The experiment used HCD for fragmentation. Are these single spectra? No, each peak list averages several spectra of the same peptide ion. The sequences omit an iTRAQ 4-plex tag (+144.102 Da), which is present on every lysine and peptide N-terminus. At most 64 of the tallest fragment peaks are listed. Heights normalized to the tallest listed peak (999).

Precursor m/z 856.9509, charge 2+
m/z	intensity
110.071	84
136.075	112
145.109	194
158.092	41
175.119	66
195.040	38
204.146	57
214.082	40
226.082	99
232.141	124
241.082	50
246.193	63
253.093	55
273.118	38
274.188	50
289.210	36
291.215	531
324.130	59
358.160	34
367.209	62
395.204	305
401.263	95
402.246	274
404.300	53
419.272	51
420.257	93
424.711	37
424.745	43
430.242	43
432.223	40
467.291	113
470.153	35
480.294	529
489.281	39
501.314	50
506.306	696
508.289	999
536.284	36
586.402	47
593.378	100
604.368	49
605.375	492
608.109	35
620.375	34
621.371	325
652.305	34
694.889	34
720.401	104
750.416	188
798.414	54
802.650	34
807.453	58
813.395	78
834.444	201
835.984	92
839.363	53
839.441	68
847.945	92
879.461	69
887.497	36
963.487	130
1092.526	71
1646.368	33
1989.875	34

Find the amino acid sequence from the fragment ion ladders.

The uncharged mass of the precursor at m/z 856.9509 (2+) is 1711.887 Da.

y ladder, starting at 19.018 for water plus a proton, read from the C-terminus:
y1 291.215: +272.197 = K(+144.10)
y2 419.272: +128.057 = Q
y3 506.306: +87.034 = S
y4 605.375: +99.069 = V
y5 720.401: +115.026 = D
y6 834.444: +114.043 = N
y7 963.487: +129.043 = E
y8 1092.526: +129.039 = E
Last y -> MH+ (whole peptide): 620.37 = residues left unassigned

We read the b series from the N-terminus, starting from a proton (1.007):
b1 232.141: +231.134 = S with the terminal +144.10
b2 395.204: +163.063 = Y
b3 508.289: +113.085 = L/I
b4 621.371: +113.082 = L/I
b5 750.416: +129.045 = E
b6 879.461: +129.045 = E

SYLIEENDVSQK, calculated mass 1711.887 Da, is the peptide that was matched. Caveat: nothing in these steps tells L from I.

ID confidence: near certain
Annotation: 508.289: b3, 506.306: y3, 291.215: y1, 480.294: a3, 605.375: y4, 621.371: b4, 395.204: b2, 402.246: y2-NH3, 834.444: y6, 145.109: tag ion, 750.416: b5, 963.487: y7, 232.141: b1, 136.075: imm Y, 720.401: y5, 593.378: a4, 401.263: y2-H2O, 847.945: parent-H2O^2, 1092.526: y8, 879.461: b6, 367.209: a2, 204.146: a1, 419.272: y2, 274.188: y1-NH3, 489.281: y3-NH3